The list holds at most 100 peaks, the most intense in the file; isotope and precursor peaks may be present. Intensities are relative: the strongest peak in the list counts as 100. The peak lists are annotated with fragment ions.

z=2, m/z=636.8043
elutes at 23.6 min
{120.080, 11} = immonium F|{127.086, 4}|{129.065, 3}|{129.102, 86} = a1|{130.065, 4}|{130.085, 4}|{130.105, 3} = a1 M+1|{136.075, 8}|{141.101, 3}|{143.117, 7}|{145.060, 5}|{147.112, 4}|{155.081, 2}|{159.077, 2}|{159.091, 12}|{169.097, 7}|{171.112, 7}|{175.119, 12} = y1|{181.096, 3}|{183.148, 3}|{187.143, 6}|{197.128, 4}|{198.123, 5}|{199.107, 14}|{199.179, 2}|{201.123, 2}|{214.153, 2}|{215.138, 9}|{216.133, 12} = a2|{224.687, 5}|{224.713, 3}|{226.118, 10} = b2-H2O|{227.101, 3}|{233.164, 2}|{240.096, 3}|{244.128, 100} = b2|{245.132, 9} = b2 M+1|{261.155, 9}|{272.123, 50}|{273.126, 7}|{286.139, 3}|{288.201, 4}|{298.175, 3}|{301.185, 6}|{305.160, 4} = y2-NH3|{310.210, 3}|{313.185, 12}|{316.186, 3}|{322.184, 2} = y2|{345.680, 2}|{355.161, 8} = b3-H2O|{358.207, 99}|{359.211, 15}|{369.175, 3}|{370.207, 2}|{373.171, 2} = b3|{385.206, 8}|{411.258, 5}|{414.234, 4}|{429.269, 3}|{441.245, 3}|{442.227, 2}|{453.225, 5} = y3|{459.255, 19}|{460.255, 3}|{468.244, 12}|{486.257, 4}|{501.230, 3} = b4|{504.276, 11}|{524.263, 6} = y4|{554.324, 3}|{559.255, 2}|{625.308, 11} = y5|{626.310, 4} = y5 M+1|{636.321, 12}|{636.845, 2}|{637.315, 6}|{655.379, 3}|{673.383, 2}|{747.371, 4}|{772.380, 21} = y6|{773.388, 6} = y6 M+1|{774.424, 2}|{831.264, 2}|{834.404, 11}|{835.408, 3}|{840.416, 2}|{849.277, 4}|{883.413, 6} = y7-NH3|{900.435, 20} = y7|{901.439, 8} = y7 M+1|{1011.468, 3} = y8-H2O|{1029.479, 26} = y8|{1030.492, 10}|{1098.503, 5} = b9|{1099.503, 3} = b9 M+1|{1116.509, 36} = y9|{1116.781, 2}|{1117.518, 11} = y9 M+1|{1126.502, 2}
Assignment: [Carbamidomethyl]-VSEQFTAMFR
Conf.: medium, 80%
Neutral mass: 1271.594 Da

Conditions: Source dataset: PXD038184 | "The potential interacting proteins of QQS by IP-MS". Species: Arabidopsis thaliana. Experimental condition: material: anthers; time: flower stage 12-15; extract: immunoprecipitate. Digestion protease: trypsin. Instrument used: LTQ. Fragmentation used: HCD.